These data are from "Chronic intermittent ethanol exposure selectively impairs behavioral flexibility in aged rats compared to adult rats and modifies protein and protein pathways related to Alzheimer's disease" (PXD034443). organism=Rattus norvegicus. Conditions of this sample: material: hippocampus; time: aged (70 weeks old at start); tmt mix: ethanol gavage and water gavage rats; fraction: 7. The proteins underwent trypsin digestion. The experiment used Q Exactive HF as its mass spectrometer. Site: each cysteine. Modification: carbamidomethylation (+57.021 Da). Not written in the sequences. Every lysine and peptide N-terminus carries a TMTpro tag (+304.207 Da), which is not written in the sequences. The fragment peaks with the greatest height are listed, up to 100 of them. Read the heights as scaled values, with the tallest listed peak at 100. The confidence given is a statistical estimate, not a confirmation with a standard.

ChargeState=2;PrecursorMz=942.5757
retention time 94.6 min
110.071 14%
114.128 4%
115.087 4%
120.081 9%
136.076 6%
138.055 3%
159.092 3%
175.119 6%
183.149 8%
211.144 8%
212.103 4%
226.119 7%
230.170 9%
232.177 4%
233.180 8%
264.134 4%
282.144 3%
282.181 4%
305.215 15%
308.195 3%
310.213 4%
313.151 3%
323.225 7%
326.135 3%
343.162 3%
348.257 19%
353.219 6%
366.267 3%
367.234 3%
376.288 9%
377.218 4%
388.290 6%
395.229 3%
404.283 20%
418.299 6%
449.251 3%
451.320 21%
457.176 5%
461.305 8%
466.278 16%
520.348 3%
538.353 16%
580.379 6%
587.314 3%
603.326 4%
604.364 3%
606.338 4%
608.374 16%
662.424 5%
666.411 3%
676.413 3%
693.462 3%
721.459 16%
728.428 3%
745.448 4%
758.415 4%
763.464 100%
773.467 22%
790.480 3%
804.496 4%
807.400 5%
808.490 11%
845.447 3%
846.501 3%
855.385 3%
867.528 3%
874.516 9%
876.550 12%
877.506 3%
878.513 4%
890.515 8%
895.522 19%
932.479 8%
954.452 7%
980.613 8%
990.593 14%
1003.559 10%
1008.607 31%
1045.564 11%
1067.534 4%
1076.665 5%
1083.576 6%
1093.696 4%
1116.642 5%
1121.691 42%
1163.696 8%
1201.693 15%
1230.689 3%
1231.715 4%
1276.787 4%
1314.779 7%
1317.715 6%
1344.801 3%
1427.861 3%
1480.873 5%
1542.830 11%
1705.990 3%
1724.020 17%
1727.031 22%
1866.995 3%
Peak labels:
  120.081 F immonium
  183.149 internal LP-CO
  211.144 internal LP
  226.119 internal PQ
  305.215 whole tag
  313.151 internal PQS
  376.288 a(1)
  404.283 b(1)
  451.320 y(1)
  461.305 b(2)
  520.348 y(2)-H2O
  538.353 y(2)
  580.379 a(3)
  608.374 b(3)
  666.411 y(3)
  693.462 a(4)
  721.459 b(4)
  745.448 y(4)-H2O
  763.464 y(4)
  790.480 b(5)-H2O
  808.490 b(5)
  867.528 a(6)
  876.550 y(5)
  877.506 b(6)-H2O
  895.522 b(6)
  980.613 a(7)
  990.593 b(7)-H2O
  1008.607 b(7)
  1076.665 y(7)
  1093.696 a(8)
  1121.691 b(8)
  1163.696 y(8)
  1276.787 y(9)
  1480.873 y(11)
Proposed sequence: VGFLSSLLPQSK, secure, 99%
Modified residues: only the fixed ones
Chemical formula: C75[13C]14H148N16[15N]4O23
Calculated mass: 1883.1377 Da
Cleavages seen: 11 of 11
Stretches of unproven order: none